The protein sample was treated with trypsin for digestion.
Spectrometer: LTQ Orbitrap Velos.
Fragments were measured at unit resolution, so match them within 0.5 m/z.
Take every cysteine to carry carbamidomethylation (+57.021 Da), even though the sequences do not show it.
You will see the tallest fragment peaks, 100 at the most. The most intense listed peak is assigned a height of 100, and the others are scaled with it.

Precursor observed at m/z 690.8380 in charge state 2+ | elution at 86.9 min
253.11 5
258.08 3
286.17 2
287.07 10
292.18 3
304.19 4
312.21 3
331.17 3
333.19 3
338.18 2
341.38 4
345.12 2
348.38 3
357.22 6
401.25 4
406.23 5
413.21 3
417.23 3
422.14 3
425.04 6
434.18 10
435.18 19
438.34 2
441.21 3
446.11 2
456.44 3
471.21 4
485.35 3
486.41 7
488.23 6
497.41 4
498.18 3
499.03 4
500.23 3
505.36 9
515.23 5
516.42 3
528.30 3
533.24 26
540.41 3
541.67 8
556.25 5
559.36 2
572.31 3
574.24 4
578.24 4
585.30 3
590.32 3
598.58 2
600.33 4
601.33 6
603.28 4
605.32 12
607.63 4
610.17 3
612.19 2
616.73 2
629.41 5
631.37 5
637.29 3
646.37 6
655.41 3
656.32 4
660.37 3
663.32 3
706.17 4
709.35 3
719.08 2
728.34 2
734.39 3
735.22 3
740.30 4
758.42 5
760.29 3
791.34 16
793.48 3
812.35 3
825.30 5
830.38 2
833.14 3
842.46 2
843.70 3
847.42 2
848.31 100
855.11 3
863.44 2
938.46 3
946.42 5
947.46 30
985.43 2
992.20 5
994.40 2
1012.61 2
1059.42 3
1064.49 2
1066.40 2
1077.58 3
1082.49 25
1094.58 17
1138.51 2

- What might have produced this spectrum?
  TGQFVGGEAVMER (99%)

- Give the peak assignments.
  y(2) 304.19
y(3) 435.18
y(5) 605.32
y(6) 734.39
y(7) 791.34
y(8) 848.31
y(9) 947.46
y(10) 1094.58
b(3) 287.07
b(4) 434.18
b(5) 533.24
b(6) 590.32
b(9) 847.42
b(10) 946.42
y(2)-H2O 286.17
b(5)-H2O 515.23
b(6)-H2O 572.31
b(8)-H2O 758.42
b(11)-H2O 1059.42
a(4) 406.23
a(5) 505.36

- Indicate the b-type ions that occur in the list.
  b3, b4, b5, b6, b9 and b10.

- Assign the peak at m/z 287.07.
  m/z 287.07 corresponds to b(3), i.e. the first 3 residues (TGQ), charge 1+.

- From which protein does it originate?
  Pyruvate kinase (CGC21_5625, E9BT59), residues 100 to 112 (not unique: other genes encoding it, 7).

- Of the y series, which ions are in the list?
  y2, y3, y5, y6, y7, y8, y9 and y10.